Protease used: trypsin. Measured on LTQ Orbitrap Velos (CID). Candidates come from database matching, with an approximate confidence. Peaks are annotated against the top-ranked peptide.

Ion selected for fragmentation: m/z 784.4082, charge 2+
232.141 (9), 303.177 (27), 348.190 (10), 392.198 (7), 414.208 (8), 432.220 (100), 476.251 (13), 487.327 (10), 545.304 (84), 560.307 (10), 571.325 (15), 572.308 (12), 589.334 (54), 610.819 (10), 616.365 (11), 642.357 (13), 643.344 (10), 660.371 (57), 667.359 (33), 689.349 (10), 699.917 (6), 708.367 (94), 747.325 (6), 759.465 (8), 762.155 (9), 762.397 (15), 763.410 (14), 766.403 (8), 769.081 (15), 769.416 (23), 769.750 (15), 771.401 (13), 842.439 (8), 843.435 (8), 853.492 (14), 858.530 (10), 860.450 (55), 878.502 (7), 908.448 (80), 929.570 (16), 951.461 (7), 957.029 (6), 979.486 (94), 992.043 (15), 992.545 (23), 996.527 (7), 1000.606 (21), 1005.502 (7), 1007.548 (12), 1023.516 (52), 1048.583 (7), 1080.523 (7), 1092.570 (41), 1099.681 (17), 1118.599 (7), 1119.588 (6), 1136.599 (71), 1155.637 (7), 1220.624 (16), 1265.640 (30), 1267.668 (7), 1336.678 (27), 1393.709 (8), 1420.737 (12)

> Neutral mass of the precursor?
It comes to 1566.802 Da, via (m/z − 1.00728) × 2.

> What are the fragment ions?
y2 +GR	232.14
y3 +A	303.18
y4 +E	432.22
y5 +I	545.30
y6 +Y	708.37
y8 +EA	908.45
y9 +A	979.49
y10 +L	1092.57
y11 +Q	1220.62
y11++	610.82
y12++ +L	667.36
b3 +SFL	348.19
b4 +Q	476.25
b5 +L	589.33
b6 +A	660.37
b8 +EA	860.45
b9 +Y	1023.52
b10 +I	1136.60
b11 +E	1265.64
b12 +A	1336.68
b13 +G	1393.71
y4-H2O	414.21
b5-H2O	571.33
b5-NH3	572.31
b6-H2O	642.36
b6-NH3	643.34
b7-H2O	771.40
b8-H2O	842.44
b9-H2O	1005.50

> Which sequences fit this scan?
SFLQLAEAYIEAGR
Confidence in the match: 99%

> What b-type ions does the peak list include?
b3, b4, b5, b6, b8, b9, b10, b11, b12 and b13.

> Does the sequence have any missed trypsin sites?
Missed cleavages: none.